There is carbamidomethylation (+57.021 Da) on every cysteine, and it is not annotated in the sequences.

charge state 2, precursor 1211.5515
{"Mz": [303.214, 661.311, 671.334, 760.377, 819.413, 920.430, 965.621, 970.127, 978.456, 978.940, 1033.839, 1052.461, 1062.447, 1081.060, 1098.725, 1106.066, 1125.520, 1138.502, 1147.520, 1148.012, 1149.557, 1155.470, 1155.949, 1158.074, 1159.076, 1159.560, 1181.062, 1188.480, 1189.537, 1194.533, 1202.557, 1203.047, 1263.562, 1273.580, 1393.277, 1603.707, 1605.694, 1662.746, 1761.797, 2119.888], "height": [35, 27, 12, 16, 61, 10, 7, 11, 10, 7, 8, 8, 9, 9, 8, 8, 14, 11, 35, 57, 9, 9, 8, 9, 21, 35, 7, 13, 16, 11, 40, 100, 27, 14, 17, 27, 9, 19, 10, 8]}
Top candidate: no peptide assigned

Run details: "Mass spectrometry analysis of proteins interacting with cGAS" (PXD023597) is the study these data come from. This sample is of Homo sapiens origin. Recorded for this sample: strain: HEK293A; material: cell lysate immunoprecipitate; extract: S-protein agarose pull-down, SDS-PAGE gel slices, trypsin digest. For digestion, trypsin was used. Fragmentation by HCD; spectra measured on LTQ Orbitrap Elite.